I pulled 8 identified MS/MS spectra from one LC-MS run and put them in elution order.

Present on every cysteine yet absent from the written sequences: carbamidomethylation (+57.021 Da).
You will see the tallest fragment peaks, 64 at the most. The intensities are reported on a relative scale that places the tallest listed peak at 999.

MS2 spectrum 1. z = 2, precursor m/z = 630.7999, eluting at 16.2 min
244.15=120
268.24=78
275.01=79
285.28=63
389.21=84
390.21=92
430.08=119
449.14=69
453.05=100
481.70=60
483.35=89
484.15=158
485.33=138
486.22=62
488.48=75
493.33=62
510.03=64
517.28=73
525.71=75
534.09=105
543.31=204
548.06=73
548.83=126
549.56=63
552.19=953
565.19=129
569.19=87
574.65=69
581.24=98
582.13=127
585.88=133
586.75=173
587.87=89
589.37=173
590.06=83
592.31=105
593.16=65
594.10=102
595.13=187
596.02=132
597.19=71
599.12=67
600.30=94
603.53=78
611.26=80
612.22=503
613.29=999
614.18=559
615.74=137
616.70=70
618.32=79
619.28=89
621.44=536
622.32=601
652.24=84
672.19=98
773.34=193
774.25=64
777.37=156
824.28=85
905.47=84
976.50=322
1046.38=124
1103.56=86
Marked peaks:
  244.15 y2-18
  268.24 b3-17
  285.28 b3
  389.21 y8(2+)
  484.15 b5
  517.28 y5-18
  592.31 y6
  621.44 precursor-18(2+)
  652.24 b7-17
  777.37 y8
  905.47 y9
  976.50 y10
Best hit: NGLAQGQGSDASR
Certainty: fairly high
Modifications: none | Share of listed intensity explained: 18%

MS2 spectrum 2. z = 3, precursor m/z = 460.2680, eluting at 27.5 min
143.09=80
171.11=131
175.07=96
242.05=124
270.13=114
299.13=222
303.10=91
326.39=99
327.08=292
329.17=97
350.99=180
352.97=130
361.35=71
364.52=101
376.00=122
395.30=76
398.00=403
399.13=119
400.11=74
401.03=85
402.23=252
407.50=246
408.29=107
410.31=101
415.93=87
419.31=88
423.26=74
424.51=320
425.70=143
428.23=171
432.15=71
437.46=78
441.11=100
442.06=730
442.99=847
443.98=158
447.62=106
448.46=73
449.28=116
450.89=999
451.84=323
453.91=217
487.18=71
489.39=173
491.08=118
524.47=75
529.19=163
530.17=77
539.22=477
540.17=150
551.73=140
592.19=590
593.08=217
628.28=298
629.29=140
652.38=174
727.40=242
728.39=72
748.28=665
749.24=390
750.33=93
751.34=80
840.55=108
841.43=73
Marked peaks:
  175.07 y1
  270.13 y4(2+)
  303.10 y2
  329.17 b3
  364.52 b7(2+)
  402.23 y3
  489.39 b9(2+)
  529.19 b5
  530.17 b5 isotope
  539.22 y4
  540.17 y4 isotope
  628.28 b6
  629.29 b6 isotope
  652.38 y5
  727.40 b7
  728.39 b7 isotope
  840.55 b8
  841.43 b8 isotope
Best hit: RGDTVVVLHVQR
Certainty: high
Modifications: none | Share of listed intensity explained: 23%

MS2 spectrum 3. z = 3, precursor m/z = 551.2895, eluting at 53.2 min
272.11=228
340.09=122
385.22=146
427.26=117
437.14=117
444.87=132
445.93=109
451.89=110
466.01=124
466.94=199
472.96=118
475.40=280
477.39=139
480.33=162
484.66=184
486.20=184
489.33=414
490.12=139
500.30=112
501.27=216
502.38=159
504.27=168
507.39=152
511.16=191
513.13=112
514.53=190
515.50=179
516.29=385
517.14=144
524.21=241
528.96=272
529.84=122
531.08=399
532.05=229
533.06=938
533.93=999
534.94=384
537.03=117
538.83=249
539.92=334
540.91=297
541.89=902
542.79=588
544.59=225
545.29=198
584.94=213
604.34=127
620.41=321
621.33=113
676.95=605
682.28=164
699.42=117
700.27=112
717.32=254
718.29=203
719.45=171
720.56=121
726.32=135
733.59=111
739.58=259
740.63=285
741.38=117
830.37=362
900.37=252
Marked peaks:
  272.11 a3 or y2-18
  427.26 y3
  489.33 y13(3+)
  500.30 b10(2+)
  516.29 y9(2+)
  584.94 y10(2+)
  620.41 y11(2+)
  676.95 y12(2+)
  733.59 y13(2+)
  739.58 b14(2+)
Best hit: DALLAHGASYLLHDR
Certainty: high
Modifications: none | Share of listed intensity explained: 18%

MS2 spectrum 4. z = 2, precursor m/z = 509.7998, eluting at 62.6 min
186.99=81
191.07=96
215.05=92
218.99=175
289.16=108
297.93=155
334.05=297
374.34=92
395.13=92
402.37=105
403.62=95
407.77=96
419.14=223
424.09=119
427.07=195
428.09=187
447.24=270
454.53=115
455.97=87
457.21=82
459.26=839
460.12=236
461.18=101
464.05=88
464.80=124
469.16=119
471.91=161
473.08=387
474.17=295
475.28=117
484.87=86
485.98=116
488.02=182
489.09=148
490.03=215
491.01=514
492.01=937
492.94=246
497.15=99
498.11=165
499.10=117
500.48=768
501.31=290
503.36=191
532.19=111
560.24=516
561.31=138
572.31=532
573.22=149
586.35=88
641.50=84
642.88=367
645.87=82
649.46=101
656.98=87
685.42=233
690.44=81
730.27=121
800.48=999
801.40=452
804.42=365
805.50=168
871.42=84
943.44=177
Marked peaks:
  191.07 a2
  218.99 b2
  289.16 y3
  334.05 b3
  402.37 y4
  419.14 a4
  447.24 b4
  459.26 y5
  460.12 y5 isotope
  500.48 precursor-18(2+)
  560.24 b5
  561.31 b5 isotope
  572.31 y6
  573.22 y6 isotope
  685.42 y7
  800.48 y8
  871.42 y9
Best hit: FADLLGLAAK
Certainty: high
Modifications: none | Share of listed intensity explained: 41%

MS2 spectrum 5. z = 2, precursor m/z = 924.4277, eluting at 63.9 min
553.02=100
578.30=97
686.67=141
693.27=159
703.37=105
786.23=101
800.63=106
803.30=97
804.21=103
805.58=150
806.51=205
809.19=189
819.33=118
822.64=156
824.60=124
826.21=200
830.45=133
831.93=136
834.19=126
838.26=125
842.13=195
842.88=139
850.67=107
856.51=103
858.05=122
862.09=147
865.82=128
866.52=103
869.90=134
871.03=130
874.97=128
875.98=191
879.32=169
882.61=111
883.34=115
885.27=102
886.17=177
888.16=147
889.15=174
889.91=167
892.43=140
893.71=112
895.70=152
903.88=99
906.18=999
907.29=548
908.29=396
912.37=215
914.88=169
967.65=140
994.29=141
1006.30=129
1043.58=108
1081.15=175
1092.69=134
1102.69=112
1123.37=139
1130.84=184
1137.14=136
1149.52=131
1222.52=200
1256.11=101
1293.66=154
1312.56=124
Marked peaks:
  578.30 y6
  693.27 y7
  879.32 y9
  994.29 y10
  1123.37 y11
  1222.52 y12
  1293.66 y13
Best hit: DLVNIAVEDSVDSDDGGK
Certainty: fairly high
Modifications: none | Share of listed intensity explained: 10%

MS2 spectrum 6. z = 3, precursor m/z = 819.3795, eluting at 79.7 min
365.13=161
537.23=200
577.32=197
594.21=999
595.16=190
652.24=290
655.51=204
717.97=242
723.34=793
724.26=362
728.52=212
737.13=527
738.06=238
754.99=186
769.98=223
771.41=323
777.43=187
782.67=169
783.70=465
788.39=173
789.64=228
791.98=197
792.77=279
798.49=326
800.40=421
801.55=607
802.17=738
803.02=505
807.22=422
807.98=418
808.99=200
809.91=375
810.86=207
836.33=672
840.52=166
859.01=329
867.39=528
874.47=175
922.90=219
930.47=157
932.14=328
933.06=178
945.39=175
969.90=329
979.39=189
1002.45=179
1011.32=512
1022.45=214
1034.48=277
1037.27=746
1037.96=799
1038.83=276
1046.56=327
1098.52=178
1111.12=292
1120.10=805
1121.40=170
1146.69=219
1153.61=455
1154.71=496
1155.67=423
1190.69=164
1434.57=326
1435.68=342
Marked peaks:
  365.13 y3
  537.23 y5
  594.21 y6
  595.16 y6 isotope
  717.97 b14(2+)
  723.34 y7
  724.26 y7 isotope
  791.98 y14(2+)
  836.33 y8
  840.52 y15-18(2+)
  867.39 b16(2+)
  874.47 b9
  922.90 b17-18(2+)
  932.14 b17(2+)
  945.39 b10
  979.39 y18(2+)
  1011.32 b19(2+)
  1022.45 y9
  1046.56 b20(2+)
  1111.12 b21-18(2+)
  1120.10 b21(2+)
  1146.69 b22-18(2+)
  1434.57 b14
  1435.68 b14 isotope
Best hit: VELGTGTTDANMDEWLEGTAFAK
Certainty: fairly high
Modifications: none | Share of listed intensity explained: 39%

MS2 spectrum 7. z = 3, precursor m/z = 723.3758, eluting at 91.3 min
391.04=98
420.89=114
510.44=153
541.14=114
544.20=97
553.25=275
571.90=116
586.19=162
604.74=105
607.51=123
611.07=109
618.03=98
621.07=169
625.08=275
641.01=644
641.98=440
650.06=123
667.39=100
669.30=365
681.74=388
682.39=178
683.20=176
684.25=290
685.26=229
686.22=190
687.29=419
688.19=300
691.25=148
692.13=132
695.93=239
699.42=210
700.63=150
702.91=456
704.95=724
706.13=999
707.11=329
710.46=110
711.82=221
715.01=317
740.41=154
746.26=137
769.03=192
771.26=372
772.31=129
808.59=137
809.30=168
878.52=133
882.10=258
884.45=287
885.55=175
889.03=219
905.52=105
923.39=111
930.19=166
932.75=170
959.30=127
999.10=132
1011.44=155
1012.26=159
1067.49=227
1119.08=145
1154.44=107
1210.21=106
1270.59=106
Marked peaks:
  553.25 y5
  586.19 b11(2+)
  650.06 y12(2+) or y18-18(3+)
  684.25 y6
  699.42 b13(2+)
  706.13 y13(2+)
  771.26 y7
  772.31 y7 isotope
  808.59 b15(2+)
  882.10 b16(2+)
  884.45 y8
  885.55 y8 isotope
  923.39 b17-18(2+) or b9-18
  932.75 b17(2+)
  1011.44 b19(2+)
Best hit: TTKPTLDLADDLLSMFTASK
Certainty: high
Modifications: none | Share of listed intensity explained: 27%

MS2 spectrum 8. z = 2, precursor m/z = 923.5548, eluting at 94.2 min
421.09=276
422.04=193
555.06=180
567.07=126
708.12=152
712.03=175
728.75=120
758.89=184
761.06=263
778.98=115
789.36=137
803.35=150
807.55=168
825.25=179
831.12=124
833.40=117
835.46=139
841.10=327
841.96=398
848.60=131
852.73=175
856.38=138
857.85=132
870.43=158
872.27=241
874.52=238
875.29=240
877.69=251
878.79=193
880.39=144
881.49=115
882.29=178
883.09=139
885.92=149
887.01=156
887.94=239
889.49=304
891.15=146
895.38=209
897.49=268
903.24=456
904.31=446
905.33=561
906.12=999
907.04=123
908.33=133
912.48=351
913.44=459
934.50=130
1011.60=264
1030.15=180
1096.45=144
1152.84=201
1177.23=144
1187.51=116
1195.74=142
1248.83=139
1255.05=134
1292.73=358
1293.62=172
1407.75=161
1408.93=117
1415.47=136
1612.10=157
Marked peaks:
  835.46 b8
  895.38 y8-17
  912.48 y8
  934.50 b9
  1011.60 y9
  1195.74 y11
  1292.73 y12
  1293.62 y12 isotope
  1407.75 y13
  1408.93 y13 isotope
Best hit: LILVDPALVPVLDEALR
Certainty: fairly high
Modifications: none | Share of listed intensity explained: 15%

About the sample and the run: Enzyme: trypsin. Ion dissociation was performed by CID. Expect fragment mass errors of up to 0.5 m/z.